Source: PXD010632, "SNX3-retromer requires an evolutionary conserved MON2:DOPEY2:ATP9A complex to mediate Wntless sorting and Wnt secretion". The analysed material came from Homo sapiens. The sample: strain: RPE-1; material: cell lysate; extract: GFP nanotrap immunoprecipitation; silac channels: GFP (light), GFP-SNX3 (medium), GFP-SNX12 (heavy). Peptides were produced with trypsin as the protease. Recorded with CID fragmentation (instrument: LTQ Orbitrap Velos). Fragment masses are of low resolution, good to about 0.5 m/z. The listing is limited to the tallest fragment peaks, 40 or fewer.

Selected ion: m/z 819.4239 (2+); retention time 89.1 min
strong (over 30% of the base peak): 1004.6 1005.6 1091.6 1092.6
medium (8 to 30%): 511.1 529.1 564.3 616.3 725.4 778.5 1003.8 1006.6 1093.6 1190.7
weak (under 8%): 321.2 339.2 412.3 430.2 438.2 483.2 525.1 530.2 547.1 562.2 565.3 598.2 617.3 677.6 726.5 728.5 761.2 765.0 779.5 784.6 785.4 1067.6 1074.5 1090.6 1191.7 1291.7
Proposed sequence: EGC(cam)TVSPETISLNVK(+4) (99%)
Modifications: carbamidomethylation on C3 and a SILAC label on K15; Explained intensity: 69%; Cleavages seen: 7 of 14; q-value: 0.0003; Source protein: Dynamin-like GTPase OPA1, mitochondrial (OPA1, O60313); Location: 373-387; Species: Homo sapiens; Neutral mass: 1636.833 Da
Assigned peaks:
430.2 → b4-H2O
529.1 → b5-H2O
564.3 → y5
565.3 → y5 iso1
616.3 → b6-H2O
677.6 → y6
778.5 → y7
779.5 → y7 iso1
1004.6 → y9
1005.6 → y9 iso1
1074.5 → b10
1091.6 → y10
1092.6 → y10 iso1
1190.7 → y11
1191.7 → y11 iso1
1291.7 → y12